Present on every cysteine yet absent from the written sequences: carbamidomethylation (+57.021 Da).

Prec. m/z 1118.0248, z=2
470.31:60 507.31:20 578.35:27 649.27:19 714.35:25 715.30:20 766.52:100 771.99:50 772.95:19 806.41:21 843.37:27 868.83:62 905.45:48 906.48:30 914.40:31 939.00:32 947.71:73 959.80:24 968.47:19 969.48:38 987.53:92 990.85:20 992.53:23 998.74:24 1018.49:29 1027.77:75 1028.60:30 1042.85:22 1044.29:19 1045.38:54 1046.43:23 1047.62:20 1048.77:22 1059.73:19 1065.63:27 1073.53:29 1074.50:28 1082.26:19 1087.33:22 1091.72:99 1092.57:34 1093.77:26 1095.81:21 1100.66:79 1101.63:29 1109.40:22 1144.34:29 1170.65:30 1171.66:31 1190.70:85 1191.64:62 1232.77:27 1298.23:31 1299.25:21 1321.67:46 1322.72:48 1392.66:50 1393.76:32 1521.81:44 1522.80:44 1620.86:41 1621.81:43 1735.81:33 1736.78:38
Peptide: AGKPTHVN[Deamidated]VSVVMAEVDGTCY (confidence 65%); something else (confidence 35%)
Precursor neutral mass: 2234.035 Da
Fragment matches: y6 714.35, y7 843.37, y8 914.40, y9 1045.38, y10 1144.34, b8 806.41, b9 905.45, b10 992.53, b12 1190.70, b13 1321.67, b14 1392.66, b15 1521.81, b16 1620.86, b17 1735.81, b11-H2O 1073.53, b9 isotope 906.48, y9 isotope 1046.43, b12 isotope 1191.64, b13 isotope 1322.72, b14 isotope 1393.76, b15 isotope 1522.80, b16 isotope 1621.81, b17 isotope 1736.78

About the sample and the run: The sample was obtained from Homo sapiens. Experimental condition: method: Orbitrap Fusion Lumos, chymotrypsin digest, CID. Protease for the digest: chymotrypsin. MS/MS fragmentation: CID. The fragment scans are low resolution (about ±0.5 m/z).